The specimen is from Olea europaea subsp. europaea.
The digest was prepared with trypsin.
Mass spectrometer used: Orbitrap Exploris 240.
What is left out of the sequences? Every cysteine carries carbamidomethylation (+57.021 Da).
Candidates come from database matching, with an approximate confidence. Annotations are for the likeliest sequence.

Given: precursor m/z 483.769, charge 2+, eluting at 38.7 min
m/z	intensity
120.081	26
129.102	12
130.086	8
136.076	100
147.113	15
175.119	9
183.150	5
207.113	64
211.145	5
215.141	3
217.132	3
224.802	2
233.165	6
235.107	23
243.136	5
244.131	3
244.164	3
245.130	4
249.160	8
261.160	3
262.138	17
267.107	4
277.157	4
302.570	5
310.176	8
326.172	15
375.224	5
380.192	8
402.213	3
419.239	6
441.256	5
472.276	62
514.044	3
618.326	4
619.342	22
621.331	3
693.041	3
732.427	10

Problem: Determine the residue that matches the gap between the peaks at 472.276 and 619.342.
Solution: A gap of 147.066 fits phenylalanine (F), residue mass 147.068.

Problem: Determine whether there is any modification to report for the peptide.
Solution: No reportable modification.

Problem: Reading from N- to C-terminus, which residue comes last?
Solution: The residue is lysine (K).

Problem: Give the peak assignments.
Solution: 147.113 is y1 +K, 262.138 is y2 +D, 375.224 is y3 +L, 472.276 is y4 +P, 619.342 is y5 +F, 310.176 is y5^2, 732.427 is y6 +L, 235.107 is b2 +AY, 129.102 is y1-H2O, 130.086 is y1-NH3, 244.131 is y2-H2O, 207.113 is a2, 183.150 is internal-PL-CO, 211.145 is internal-PL, 217.132 is internal-FP-CO, 233.165 is internal-LF-CO, 245.130 is internal-FP, 261.160 is internal-LF, 326.172 is internal-PLD, 120.081 is imm. F, 136.076 is imm. Y

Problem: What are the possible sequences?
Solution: AYLFPLDK - 0.99

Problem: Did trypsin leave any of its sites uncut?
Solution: None were missed.

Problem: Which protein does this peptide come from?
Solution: monodehydroascorbate reductase (NADH) (OLEA9_A103723, A0A8S0U2B1), residues 114 to 121.

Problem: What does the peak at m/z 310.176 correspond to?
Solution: m/z 310.176 represents y5^2, namely the last 5 residues (FPLDK), charge 2+.

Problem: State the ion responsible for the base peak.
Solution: The ion at m/z 136.076 is imm. Y, corresponding to the immonium ion of tyrosine.